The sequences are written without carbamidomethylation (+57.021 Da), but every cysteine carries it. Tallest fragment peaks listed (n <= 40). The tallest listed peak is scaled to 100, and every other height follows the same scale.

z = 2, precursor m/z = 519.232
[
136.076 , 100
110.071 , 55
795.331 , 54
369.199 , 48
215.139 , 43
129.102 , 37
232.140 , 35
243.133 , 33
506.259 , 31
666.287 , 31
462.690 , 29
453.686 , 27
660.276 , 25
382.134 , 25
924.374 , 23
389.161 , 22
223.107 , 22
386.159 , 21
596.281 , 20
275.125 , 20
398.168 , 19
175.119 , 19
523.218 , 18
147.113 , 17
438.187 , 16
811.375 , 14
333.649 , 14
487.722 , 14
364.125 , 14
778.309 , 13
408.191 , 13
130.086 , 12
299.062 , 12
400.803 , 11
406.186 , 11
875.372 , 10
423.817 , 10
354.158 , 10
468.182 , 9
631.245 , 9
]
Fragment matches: y1 +R at 175.119, y2 +G at 232.140, y3 +H at 369.199, y4 +H at 506.259, y5 +C at 666.287, y5++ at 333.649, y6 +E at 795.331, y6++ at 398.168, y7 +E at 924.374, y7++ at 462.690, b2 +LE at 243.133, y6-NH3 at 778.309, y6-H2O++ at 389.161, y7-H2O++ at 453.686, a2 at 215.139, HH internal at 275.125, imm(H) at 110.071
Best hit: LEECHHGR
Confidence: very strong
Calculated mass: 1036.4509 Da
Bond coverage: 7 of 7
Protein match: Protein ITPRID2 (Itprid2, Q922B9)
Location: 819-826
Taxon: Mus musculus
Observed mass: 1036.449 Da
Stretches of unproven order: none
Looks chimeric with: YSQHDM[Oxidation]NK/2 at m/z 519.72, with y1 at 147.113, y3 at 408.191, y4 at 523.218, b5 at 631.245, y5 at 660.276, y7 at 875.372

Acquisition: The sample comes from Mus musculus. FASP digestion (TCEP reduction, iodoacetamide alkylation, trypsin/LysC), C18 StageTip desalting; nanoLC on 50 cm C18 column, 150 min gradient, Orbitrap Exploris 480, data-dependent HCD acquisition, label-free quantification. Proteins were subjected to digestion with trypsin. Acquisition details: instrument Orbitrap Exploris 480, fragmentation HCD.